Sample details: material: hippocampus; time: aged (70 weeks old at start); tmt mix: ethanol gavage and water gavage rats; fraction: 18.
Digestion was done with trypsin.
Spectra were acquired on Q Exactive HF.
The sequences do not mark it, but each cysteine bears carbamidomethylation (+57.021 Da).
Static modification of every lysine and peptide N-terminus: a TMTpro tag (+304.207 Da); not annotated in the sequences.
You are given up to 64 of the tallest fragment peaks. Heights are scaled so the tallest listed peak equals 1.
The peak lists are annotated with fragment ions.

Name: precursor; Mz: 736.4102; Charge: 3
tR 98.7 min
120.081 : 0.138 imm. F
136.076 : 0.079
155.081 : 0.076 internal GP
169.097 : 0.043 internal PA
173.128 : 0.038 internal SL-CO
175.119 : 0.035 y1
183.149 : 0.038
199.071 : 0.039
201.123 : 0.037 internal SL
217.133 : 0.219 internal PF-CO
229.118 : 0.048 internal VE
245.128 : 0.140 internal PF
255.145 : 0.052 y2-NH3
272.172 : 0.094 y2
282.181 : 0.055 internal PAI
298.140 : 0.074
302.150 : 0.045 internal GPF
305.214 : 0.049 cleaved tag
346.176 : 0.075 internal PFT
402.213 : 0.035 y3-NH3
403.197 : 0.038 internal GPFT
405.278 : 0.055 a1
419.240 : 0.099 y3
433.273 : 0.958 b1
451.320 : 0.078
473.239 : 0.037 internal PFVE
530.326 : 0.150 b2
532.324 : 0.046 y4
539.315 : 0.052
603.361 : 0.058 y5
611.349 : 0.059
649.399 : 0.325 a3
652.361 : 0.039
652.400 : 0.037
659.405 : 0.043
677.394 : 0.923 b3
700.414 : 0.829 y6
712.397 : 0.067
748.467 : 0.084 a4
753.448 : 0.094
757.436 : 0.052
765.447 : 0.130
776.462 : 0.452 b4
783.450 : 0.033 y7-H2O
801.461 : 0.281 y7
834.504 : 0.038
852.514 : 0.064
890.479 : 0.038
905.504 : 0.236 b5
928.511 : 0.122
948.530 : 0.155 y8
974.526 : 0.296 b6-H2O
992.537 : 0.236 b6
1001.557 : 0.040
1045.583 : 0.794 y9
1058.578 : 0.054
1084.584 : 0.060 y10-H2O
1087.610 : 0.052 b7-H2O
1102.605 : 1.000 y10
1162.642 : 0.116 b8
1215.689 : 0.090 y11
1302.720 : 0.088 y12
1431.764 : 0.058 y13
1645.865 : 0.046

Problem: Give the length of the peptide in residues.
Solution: Peptide length = 17 residues.

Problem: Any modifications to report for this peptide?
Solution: None to report.

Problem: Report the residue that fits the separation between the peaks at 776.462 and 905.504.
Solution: The gap is 129.042, which matches glutamate (E), residue mass 129.043.

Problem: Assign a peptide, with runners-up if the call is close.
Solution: QPFVESLGPFTPAIFPR
How sure: 0.99